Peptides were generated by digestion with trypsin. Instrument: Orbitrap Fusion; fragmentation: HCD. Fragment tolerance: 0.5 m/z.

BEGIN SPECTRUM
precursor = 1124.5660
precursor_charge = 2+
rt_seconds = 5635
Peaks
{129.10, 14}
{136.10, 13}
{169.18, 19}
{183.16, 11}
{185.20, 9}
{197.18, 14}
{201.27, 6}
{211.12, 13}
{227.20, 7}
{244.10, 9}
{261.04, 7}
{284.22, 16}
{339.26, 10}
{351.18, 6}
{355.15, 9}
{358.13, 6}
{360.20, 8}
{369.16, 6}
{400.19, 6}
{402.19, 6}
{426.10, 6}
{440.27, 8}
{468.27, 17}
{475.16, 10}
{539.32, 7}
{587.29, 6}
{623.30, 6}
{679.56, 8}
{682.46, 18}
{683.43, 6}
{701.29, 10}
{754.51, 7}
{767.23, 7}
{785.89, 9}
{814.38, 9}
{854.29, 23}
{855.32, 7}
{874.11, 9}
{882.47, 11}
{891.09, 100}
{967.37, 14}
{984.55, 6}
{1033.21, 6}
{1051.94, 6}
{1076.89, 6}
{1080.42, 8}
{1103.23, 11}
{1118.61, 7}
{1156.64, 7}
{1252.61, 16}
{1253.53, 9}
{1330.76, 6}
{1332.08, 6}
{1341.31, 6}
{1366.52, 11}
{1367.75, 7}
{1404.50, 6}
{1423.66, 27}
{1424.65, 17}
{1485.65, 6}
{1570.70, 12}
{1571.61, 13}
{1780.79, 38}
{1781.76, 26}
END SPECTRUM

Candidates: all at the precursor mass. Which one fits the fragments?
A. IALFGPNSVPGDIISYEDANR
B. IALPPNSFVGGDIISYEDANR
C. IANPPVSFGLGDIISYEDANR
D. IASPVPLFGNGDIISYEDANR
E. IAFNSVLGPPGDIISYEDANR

D fits best.

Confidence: 99%
Annotated peaks: 136.10 [Imm-Y] | 185.20 [b(2)] | 244.10 [a(3)] | 351.18 [b(4)-H2O] | 360.20 [y(3)] | 369.16 [b(4)] | 440.27 [a(5)] | 468.27 [b(5)] | 475.16 [y(4)] | 587.29 [y(5)-NH3] | 767.23 [y(6)] | 785.89 [y(14)^2+] | 854.29 [y(7)] | 855.32 [y(7) M+1] | 882.47 [b(9)] | 891.09 [y(16)^2+] | 967.37 [y(8)] | 1080.42 [y(9)] | 1252.61 [y(11)] | 1253.53 [y(11) M+1] | 1366.52 [y(12)] | 1423.66 [y(13)] | 1424.65 [y(13) M+1] | 1570.70 [y(14)] | 1571.61 [y(14) M+1] | 1780.79 [y(16)] | 1781.76 [y(16) M+1]